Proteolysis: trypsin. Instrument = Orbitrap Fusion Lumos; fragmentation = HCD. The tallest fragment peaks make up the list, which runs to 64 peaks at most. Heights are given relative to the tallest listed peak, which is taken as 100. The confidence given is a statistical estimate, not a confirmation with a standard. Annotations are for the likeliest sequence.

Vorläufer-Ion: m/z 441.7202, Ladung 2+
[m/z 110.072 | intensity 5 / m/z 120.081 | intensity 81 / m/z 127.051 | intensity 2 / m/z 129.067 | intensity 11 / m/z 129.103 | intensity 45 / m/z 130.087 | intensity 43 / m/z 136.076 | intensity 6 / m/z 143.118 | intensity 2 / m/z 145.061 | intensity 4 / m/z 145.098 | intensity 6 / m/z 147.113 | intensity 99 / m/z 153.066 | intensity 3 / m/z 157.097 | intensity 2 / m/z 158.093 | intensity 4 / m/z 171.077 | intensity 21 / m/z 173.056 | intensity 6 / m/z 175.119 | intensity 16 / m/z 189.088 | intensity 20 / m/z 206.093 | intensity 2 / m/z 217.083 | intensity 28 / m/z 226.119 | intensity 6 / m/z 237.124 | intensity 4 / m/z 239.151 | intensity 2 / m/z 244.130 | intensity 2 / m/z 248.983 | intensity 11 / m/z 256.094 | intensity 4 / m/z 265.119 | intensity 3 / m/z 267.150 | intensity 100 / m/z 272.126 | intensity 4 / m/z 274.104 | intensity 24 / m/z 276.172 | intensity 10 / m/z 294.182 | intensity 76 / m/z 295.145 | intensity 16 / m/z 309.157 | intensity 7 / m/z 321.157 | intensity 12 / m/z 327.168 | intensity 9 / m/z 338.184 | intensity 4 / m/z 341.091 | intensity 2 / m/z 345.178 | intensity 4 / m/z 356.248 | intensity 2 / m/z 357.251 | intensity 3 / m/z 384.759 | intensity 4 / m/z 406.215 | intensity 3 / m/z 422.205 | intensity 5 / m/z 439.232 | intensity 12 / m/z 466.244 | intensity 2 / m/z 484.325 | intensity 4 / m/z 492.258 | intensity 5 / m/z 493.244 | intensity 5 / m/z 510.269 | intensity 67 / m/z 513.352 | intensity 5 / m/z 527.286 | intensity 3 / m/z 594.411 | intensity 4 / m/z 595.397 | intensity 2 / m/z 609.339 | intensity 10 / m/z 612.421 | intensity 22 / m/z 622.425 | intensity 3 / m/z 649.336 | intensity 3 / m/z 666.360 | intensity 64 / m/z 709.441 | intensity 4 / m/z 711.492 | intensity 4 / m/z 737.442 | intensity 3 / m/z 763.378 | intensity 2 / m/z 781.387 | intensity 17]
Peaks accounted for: 175.119 is y(1); 338.184 is y(2); 439.232 is y(3); 510.269 is y(4); 609.339 is y(5); 666.360 is y(6); 781.387 is y(7); 217.083 is b(2); 274.104 is b(3); 158.093 is y(1)-NH3; 321.157 is y(2)-NH3; 422.205 is y(3)-NH3; 492.258 is y(4)-H2O; 493.244 is y(4)-NH3; 649.336 is y(6)-NH3; 763.378 is y(7)-H2O; 256.094 is b(3)-H2O; 189.088 is a(2); 272.126 is int N(deam)GV; 136.076 is imm Y
Leading candidate: TN(deam)GVATYR
Estimated confidence: near certain, 99%
PTMs: deamidation on N2; Elemental formula: C37H59N11O14; Calculated monoisotopic mass: 881.4243 Da; Bonds covered: 7 of 7; Measured neutral mass: 881.426 Da; Residues the ladder does not order: none